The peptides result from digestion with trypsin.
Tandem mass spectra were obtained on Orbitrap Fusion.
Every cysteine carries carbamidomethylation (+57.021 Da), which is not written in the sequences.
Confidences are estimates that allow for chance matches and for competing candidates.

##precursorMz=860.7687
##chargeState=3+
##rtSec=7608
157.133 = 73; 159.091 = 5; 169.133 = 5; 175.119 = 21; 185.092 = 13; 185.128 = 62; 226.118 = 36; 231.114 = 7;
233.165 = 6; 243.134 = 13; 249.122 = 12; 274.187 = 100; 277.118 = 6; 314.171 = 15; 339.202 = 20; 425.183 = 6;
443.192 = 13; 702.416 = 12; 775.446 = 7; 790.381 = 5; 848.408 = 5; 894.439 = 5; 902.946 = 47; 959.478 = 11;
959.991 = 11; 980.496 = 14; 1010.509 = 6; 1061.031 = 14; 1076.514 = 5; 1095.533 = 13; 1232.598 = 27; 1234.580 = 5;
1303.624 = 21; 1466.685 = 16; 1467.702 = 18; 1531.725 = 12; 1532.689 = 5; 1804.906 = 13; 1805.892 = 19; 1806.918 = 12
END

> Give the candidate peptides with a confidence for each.
ALEFTTLPQLYAHDYDTVIDVR
Confidence: firm

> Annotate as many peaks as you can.
157.133 (a2); 175.119 (y1); 185.128 (b2); 226.118 (int PQ); 231.114 (int FT-H2O); 243.134 (int LE); 249.122 (int FT); 274.187 (y2); 277.118 (int EF); 314.171 (b3); 339.202 (int LPQ); 702.416 (y6); 790.381 (y13++); 894.439 (y15-NH3++); 902.946 (y15++); 959.478 (y16++); 980.496 (y8); 1095.533 (y9); 1232.598 (y10); 1303.624 (y11); 1466.685 (y12); 1804.906 (y15)